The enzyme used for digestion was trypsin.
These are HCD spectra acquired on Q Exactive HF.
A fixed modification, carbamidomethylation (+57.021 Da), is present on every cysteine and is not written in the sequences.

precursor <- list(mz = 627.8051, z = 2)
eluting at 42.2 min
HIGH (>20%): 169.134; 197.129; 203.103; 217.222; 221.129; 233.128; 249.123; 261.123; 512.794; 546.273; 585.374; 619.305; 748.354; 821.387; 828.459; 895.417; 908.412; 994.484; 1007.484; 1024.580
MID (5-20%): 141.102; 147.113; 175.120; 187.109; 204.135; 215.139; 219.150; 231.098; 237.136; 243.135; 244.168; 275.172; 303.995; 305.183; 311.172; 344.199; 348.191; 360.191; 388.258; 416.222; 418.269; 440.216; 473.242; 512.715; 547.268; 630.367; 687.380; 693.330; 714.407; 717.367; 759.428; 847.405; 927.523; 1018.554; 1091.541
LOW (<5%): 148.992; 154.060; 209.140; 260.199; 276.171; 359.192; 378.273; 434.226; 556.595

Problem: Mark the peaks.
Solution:
- y(1)+ +K, 147.113
- y(2)+ +G, 204.135
- y(3)+ +T, 305.183
- y(4)+ +E, 434.226
- y(6)+ +GQ, 619.305
- y(7)+ +E, 748.354
- y(8)+ +F, 895.417
- y(9)+ +V, 994.484
- y(10)+ +P, 1091.541
- y(10)++, 546.273
- b(2)+ +YP, 261.123
- b(3)+ +V, 360.191
- b(6)+ +FEG, 693.330
- b(7)+ +Q, 821.387
- y(2)-NH3+, 187.109
- a(2)+, 233.128
- PVF internal, 344.199
- PVFE internal, 473.242

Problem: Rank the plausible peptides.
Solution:
#1 YPVFEGQETGK, high, 99%
Another precursor seems to contribute: TEPVNEPVLTR (2+, m/z 627.84): y(1)+ 175.120, b(2)+ 231.098, y(5)+ 585.374, y(7)+ 828.459, y(8)+ 927.523, y(9)+ 1024.580